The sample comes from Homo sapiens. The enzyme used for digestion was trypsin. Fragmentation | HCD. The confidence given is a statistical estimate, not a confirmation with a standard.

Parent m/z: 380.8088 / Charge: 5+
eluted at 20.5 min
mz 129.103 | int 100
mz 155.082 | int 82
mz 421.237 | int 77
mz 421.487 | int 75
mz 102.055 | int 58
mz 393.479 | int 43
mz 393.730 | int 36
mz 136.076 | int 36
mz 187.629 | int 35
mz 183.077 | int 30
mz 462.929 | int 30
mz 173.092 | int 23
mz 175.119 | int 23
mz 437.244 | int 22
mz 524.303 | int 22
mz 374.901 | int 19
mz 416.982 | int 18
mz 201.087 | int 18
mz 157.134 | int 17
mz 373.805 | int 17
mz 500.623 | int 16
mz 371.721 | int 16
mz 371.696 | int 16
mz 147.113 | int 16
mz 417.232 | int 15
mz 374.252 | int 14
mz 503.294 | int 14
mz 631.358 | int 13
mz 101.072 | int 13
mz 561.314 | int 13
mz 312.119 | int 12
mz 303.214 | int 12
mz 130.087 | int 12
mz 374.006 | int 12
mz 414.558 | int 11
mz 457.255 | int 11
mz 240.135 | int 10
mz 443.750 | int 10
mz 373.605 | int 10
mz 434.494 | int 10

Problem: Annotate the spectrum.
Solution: 175.119 (y1+) | 303.214 (y2+) | 374.252 (y3+) | 187.629 (y3++) | 503.294 (y4+) | 631.358 (y5+) | 437.244 (y7++) | 462.929 (y11+++) | 500.623 (y12+++) | 524.303 (y13+++) | 201.087 (b2+) | 371.696 (y6-H2O++) | 183.077 (b2-H2O+) | 312.119 (b3-H2O+) | 102.055 (a1+) | 173.092 (a2+) | 101.072 (immonium Q)

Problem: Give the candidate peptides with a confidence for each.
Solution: EAEALKQKELEQEAKR - 99%

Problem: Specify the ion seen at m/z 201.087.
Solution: Assignment for m/z 201.087: b2+, i.e. the first 2 residues (EA), charge 1+.

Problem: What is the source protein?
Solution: Microfibrillar-associated protein 1 (MFAP1, P55081), residues 216 to 231.

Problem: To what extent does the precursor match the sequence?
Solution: The m/z should be 380.8085 in theory, so the error is +0.8 ppm.